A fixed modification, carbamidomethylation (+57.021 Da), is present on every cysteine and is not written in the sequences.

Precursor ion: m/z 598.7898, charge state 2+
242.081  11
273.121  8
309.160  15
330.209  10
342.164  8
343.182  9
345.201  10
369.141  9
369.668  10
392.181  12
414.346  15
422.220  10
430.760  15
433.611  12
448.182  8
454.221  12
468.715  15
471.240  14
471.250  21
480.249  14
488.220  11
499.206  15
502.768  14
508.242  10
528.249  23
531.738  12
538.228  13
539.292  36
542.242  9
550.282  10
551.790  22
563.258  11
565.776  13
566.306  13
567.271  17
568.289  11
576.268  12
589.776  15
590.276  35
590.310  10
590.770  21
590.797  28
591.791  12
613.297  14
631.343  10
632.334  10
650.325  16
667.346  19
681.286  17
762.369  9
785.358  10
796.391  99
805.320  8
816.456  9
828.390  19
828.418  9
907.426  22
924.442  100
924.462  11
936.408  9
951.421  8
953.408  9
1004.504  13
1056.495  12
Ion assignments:
454.221  y8-NH3++
539.292  y5
589.776  parent-H2O++
590.276  parent-NH3++
650.325  y6-NH3
667.346  y6
796.391  y7
907.426  y8-NH3
924.462  y8
953.408  b8
Top candidate: [Delta:H(2)C(2)]-VM[Oxidation]QEQGTHPK, favoured, 80%
Precursor neutral mass: 1195.565 Da

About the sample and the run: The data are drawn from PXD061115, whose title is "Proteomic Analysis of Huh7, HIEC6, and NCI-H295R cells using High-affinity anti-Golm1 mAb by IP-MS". Sample origin: Homo sapiens. Cell lysates immunoprecipitated with anti-Golm1 mAb or IgG on beads, eluted, digested for proteomics; LC-MS/MS on Bruker timsTOF. Experimental condition: strain: HIEC-6; treatment: control IgG pull-down; extract: immunoprecipitation. Peptides were generated by digestion with trypsin. Spectra from Bruker Daltonics timsTOF series.